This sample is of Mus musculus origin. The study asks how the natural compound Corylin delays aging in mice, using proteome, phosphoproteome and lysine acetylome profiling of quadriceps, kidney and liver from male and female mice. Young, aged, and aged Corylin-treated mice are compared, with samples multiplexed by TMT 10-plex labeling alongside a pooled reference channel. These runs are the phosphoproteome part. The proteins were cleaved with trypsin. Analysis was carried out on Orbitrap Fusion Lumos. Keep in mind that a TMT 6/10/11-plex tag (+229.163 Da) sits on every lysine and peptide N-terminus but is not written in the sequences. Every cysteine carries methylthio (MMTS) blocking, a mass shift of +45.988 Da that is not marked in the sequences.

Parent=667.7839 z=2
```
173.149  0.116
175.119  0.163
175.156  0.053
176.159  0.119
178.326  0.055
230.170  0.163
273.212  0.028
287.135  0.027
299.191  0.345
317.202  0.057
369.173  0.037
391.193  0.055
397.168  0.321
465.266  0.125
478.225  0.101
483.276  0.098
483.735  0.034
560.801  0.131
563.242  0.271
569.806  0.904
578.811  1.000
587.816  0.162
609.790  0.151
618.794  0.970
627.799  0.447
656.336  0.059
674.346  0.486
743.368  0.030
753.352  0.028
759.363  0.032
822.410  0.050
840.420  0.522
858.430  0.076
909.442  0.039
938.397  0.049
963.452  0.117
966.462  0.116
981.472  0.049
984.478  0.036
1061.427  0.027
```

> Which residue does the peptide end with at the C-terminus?
Arginine (R).

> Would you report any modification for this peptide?
Yes. What should be reported: phosphorylation on S1 and phosphorylation on S3.

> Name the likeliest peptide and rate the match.
S(+79.97)PS(+79.97)PVSSER [0.99]

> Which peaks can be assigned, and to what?
175.119: y1, 391.193: y3, 478.225: y4, 674.346: y6, 938.397: y8, 397.168: b1, 287.135: y2-NH3, 656.336: y6-H2O, 743.368: y7-H3PO4, 840.420: y8-H3PO4, 563.242: b3-H3PO4, 759.363: b5-H3PO4, 369.173: a1, 618.794: precursor-H3PO4++, 230.170: cleaved tag